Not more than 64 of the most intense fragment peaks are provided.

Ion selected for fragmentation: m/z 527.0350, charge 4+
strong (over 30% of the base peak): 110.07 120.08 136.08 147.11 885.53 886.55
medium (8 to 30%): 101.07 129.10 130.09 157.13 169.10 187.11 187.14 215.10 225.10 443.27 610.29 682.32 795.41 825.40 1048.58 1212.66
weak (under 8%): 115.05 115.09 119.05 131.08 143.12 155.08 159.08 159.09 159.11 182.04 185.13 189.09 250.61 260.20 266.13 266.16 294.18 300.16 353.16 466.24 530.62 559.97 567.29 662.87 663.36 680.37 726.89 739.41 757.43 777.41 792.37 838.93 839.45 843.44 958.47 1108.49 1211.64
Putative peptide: VDTLSHQLYYPQRPLFK [0.99]
Modifications: none
Monoisotopic mass: 2104.1106 Da
Mass error: +0.2 ppm
Bond coverage: 10 of 16
Peak assignments:
- Q immonium, 101.07
- H immonium, 110.07
- F immonium, 120.08
- y1-H2O+, 129.10
- y1-NH3+, 130.09
- Y immonium, 136.08
- y1+, 147.11
- a2+, 187.11
- b2+, 215.10
- internal SH, 225.10
- internal HQ, 266.13
- y2+, 294.18
- internal SHQ, 353.16
- y7++, 443.27
- internal LSHQ, 466.24
- y12+++, 530.62
- y10++, 662.87
- y11++, 726.89
- y13++, 838.93
- y7+, 885.53
- y8+, 1048.58
- y9+, 1211.64

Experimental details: enzyme=trypsin. The spectra were recorded on Q Exactive.